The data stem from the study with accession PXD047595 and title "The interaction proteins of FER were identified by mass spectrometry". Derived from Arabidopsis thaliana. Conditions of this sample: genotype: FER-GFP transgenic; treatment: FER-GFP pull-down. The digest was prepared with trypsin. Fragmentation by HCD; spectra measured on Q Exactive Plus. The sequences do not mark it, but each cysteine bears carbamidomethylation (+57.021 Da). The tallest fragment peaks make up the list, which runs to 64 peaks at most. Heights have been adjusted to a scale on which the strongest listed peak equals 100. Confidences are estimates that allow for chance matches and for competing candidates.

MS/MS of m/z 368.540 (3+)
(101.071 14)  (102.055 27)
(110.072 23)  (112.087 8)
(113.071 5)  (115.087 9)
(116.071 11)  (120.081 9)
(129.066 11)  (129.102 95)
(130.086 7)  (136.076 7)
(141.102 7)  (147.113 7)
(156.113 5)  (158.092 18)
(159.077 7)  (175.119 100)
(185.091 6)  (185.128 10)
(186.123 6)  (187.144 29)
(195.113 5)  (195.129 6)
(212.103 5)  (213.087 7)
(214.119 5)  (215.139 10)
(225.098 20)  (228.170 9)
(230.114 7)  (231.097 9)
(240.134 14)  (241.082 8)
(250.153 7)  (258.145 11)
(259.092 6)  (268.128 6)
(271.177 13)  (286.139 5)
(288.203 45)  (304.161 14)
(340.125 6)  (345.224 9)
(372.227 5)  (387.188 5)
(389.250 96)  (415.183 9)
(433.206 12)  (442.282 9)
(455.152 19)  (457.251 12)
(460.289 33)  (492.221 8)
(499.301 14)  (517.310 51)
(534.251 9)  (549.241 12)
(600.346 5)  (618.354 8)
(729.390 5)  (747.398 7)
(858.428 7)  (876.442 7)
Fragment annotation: 175.119 is y1 +R, 288.203 is y2 +I, 389.250 is y3 +T, 195.129 is y3^2+, 460.289 is y4 +A, 517.310 is y5 +G, 618.354 is y6 +T, 747.398 is y7 +E, 876.442 is y8 +E, 228.170 is b2 +VK, 158.092 is y1-NH3, 271.177 is y2-NH3, 372.227 is y3-NH3, 186.123 is y3-H2O^2+, 442.282 is y4-H2O, 499.301 is y5-H2O, 250.153 is y5-H2O^2+, 600.346 is y6-H2O, 729.390 is y7-H2O, 858.428 is y8-H2O, 101.071 is internal GA-CO, 129.066 is internal GA, 159.077 is internal TG, 187.144 is internal TI-CO, 212.103 is internal TGA-H2O, 213.087 is internal ET-H2O, 215.139 is internal TI, 230.114 is internal TGA, 231.097 is internal ET, 240.134 is internal KE-H2O, 241.082 is internal EE-H2O, 258.145 is internal KE, 259.092 is internal EE, 387.188 is internal KEE, 102.055 is E immonium, 112.087 is R-NH3 immonium
Candidates:
1. VKEETGATIR (confidence 0.98)
Calculated mass: 1102.5982 Da; Matched intensity: 64%; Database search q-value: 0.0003; Neutral mass: 1102.598 Da; Order not shown by the fragments: V1-K2